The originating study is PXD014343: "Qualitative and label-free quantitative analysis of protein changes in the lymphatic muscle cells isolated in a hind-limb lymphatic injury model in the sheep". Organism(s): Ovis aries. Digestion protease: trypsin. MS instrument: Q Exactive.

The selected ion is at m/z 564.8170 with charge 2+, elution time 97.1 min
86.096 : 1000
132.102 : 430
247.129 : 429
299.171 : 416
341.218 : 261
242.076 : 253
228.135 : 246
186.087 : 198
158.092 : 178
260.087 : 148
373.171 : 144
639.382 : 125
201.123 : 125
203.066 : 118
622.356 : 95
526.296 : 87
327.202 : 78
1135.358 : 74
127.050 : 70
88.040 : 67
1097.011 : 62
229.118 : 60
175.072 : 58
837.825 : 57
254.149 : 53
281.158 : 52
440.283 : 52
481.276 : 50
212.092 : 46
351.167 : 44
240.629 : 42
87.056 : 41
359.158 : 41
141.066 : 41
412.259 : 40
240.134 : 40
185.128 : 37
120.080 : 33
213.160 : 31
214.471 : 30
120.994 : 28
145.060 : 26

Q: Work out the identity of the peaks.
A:
132.10,y1 +L
247.13,y2 +D
186.09,b2 +NA
299.17,b3 +L
412.26,b4 +L
526.30,b5 +N
639.38,b6 +L
229.12,y2-18
373.17,y4-18
281.16,b3-18
622.36,b6-17
87.06,a1
158.09,a2
127.05,int GS-18
145.06,int GS
175.07,int SD-28
185.13,int AL
203.07,int SD
213.16,int LV
228.14,int LN
242.08,int GSD-18
260.09,int GSD
327.20,int NLV
341.22,int LLN
359.16,int VGSD
86.10,immonium L/I
88.04,immonium D

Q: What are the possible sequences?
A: {"NALLNLVGSDL": "almost certain, 99%"}